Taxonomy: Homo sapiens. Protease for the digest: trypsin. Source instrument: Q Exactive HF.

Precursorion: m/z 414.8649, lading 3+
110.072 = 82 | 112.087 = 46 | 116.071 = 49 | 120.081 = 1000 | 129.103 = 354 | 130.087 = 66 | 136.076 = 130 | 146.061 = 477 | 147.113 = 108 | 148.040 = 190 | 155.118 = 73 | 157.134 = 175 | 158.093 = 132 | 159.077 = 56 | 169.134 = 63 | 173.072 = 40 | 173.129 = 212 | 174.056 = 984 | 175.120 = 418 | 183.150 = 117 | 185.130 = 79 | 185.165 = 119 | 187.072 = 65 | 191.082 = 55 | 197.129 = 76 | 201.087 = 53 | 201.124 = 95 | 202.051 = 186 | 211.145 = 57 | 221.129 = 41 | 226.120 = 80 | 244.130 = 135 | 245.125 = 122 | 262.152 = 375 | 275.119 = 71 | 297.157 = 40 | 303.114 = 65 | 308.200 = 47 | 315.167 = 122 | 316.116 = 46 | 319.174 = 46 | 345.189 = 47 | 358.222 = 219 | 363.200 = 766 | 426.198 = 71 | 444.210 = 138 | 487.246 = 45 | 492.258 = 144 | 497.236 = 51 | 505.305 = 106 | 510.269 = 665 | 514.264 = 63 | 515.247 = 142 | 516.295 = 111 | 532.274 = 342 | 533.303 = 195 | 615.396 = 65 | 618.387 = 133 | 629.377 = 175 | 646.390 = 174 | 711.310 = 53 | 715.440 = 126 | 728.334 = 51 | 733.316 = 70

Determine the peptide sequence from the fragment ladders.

Given a precursor m/z of 414.8649 and a charge of 3+, the neutral mass equals 1241.573 Da.

Here is the y series, read from the C-terminus and starting from water plus a proton (19.018):
y1 175.120: +156.102 = R
y2 262.152: +87.032 = S
y3 363.200: +101.048 = T
y4 510.269: +147.069 = F
y? 728.334: +218.065 = tentatively A + M(+15.99), or M + S, order unknown
From the last y ion to the intact peptide (MH+): 514.25 = an unread stretch

b fragments, read from the N-terminus, starting with one proton (1.007):
b2 244.130: +243.123 = tentatively D + K, or R + S, order unknown
b3 315.167: +71.037 = A
b4 444.210: +129.043 = E
b5 515.247: +71.037 = A
b? 733.316: +218.069 = tentatively A + M(+15.99), or M + S, order unknown

Sequence with mass gaps: [243.123]AEA[218.069]FTSR.

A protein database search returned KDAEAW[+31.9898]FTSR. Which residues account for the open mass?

Gap 243.123 -> KD (243.122)
Gap 218.069 -> W[+31.9898] (218.069)
Its calculated mass is 1241.568 Da, and the precursor gives 1241.573.

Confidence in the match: highly likely, 90%
Ions assigned:
| m/z | ion |
|---|---|
| 175.120 | y1+ |
| 262.152 | y2+ |
| 363.200 | y3+ |
| 510.269 | y4+ |
| 728.334 | y5+ |
| 244.130 | b2+ |
| 315.167 | b3+ |
| 444.210 | b4+ |
| 515.247 | b5+ |
| 733.316 | b6+ |
| 158.093 | y1-NH3+ |
| 245.125 | y2-NH3+ |
| 345.189 | y3-H2O+ |
| 492.258 | y4-H2O+ |
| 711.310 | y5-NH3+ |
| 226.120 | b2-H2O+ |
| 297.157 | b3-H2O+ |
| 426.198 | b4-H2O+ |
| 497.236 | b5-H2O+ |
| 159.077 | DA-CO internal |
| 187.072 | DA internal |
| 201.087 | AE internal |
| 316.116 | DAE internal |
| 112.087 | imm R-NH3 |
| 120.081 | imm F |